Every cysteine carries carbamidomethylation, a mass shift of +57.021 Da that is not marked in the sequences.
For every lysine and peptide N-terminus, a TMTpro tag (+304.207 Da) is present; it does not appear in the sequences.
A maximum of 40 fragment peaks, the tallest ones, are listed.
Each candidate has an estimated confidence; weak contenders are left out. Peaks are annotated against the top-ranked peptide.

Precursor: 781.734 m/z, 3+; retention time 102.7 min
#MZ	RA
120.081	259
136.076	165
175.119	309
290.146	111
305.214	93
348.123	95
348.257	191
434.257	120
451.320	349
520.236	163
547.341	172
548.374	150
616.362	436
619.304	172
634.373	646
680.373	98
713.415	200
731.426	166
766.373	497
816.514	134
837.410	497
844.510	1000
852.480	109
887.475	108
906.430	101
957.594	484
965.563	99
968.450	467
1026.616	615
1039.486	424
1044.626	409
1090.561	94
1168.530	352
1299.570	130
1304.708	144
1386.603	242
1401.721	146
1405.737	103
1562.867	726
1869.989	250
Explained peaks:
| m/z | ion |
|---|---|
| 175.119 | y1 |
| 290.146 | y2 |
| 520.236 | y4 |
| 619.304 | y5 |
| 766.373 | y6 |
| 837.410 | y7 |
| 968.450 | y8 |
| 1039.486 | y9 |
| 1168.530 | y10 |
| 1299.570 | y11 |
| 1386.603 | y12 |
| 434.257 | b1 |
| 547.341 | b2 |
| 634.373 | b3 |
| 731.426 | b4 |
| 844.510 | b5 |
| 957.594 | b6 |
| 1044.626 | b7 |
| 1304.708 | b9 |
| 616.362 | b3-H2O |
| 713.415 | b4-H2O |
| 1026.616 | b7-H2O |
| 816.514 | a5 |
| 348.123 | SME internal |
| 120.081 | F immonium |
| 305.214 | tag ion |
Candidate sequences:
1. EISPLLSMEAMAFVTEDR (confidence 99%)
Formula: C96[13C]7H168N22[15N]2O33S2; Share of listed intensity explained: 76%; Backbone bonds with an ion: 16 of 17; Source protein: Transient receptor potential cation channel, subfamily C, member 4 associated protein (Trpc4ap, A6KI52); Protein positions: 100-117; Protein's organism: Rattus norvegicus; Measured neutral mass: 2342.180 Da

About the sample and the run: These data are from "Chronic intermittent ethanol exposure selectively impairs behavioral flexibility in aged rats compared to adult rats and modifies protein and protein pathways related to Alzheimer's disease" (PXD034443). The sample was prepared from Rattus norvegicus. Conditions of this sample: material: hippocampus; time: aged (70 weeks old at start); tmt mix: ethanol gavage and water gavage rats; fraction: 2. Proteins were proteolysed with trypsin. Recorded on Q Exactive HF.